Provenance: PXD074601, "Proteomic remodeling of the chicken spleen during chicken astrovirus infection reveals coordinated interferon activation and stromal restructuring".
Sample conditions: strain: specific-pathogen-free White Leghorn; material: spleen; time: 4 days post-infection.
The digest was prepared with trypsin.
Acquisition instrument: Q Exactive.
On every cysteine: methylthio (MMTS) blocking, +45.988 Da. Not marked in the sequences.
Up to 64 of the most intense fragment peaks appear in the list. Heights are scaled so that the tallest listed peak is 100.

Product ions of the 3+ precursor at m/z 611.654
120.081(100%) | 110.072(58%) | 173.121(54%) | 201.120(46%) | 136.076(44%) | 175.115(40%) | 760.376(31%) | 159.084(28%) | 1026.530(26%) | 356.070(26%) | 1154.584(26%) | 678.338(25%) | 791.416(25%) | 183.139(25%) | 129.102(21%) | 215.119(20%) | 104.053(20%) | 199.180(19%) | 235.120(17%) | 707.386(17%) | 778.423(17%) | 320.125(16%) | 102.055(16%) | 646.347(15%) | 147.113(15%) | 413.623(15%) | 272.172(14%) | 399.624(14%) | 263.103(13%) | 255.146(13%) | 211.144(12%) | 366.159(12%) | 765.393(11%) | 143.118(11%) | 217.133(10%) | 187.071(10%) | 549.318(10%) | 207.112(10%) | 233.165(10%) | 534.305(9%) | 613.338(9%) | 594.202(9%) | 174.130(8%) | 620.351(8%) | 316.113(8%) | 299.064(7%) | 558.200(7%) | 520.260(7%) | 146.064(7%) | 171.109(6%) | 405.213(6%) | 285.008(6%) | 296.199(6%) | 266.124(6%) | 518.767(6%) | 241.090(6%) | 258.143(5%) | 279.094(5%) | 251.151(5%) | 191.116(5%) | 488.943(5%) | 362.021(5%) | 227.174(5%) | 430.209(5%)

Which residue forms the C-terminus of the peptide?
R, arginine.

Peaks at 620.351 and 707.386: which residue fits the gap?
For a gap of 87.035, the match is serine (S), with residue mass 87.032.

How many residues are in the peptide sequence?
A total of 16 residues.

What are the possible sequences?
ISIPMHQTFASALNFR
P(correct): 0.99
Could also be: none close

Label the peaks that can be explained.
104.05 immonium M, 110.07 immonium H, 120.08 immonium F, 201.12 b2, 296.20 b3-H2O, 366.16 int. PMH, 549.32 y4, 620.35 y5, 707.39 y6, 760.38 y13++, 778.42 y7, 1026.53 y9, 1154.58 y10

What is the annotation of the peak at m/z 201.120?
Peak m/z 201.120 -> b2: the first 2 residues (IS), charge 1+.

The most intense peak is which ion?
It is immonium F at m/z 120.081: the immonium ion of phenylalanine.

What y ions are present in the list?
y4, y5, y6, y7, y9, y10 and y13.